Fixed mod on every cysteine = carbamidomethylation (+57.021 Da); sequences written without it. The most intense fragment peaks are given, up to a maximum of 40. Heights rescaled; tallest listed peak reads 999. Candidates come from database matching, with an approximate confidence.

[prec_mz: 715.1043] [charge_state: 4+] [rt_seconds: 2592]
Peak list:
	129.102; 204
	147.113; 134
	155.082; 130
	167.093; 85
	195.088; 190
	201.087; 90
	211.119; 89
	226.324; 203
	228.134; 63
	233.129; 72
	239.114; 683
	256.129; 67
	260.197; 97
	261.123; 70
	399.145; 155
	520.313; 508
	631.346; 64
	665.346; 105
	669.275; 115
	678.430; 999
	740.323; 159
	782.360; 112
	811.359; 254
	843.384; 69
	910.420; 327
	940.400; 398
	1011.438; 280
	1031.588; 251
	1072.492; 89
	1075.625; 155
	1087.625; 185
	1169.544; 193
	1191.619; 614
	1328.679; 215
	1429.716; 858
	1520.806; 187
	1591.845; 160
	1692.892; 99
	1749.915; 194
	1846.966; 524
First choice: VTHGSEEAEAPGTASSAAEGPKDPPVLPR
Probability correct: 0.90
Modified residues: none
Molecular formula: C121H193N35O45
Theoretical neutral mass: 2856.3890 Da
Precursor error: -0.3 ppm
Explained intensity: 37%
Neutral mass: 2856.388 Da
Assignments:
ion	m/z
y6	678.430
y10	1075.625
y15	1520.806
y16	1591.845
y17	1692.892
y18	1749.915
y19	1846.966
b7	740.323
b8	811.359
b9	940.400
b10	1011.438
int. PGT	256.129
Apparently also in the isolation window: THCGNVLQPYLK, 2+, precursor 715.37. Ions: y1 147.113, b2 239.114, y2 260.197, b3 399.145, y4 520.313, b6 669.275, b7 782.360, b8 910.420, y9 1031.588, y10 1191.619, y11 1328.679

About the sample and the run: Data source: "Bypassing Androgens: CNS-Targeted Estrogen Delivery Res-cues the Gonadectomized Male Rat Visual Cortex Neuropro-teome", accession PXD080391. Taxon: Rattus norvegicus. Recorded for this sample: strain: Brown Norway; material: visual cortex. Digest: trypsin. Acquired on Orbitrap Exploris 480.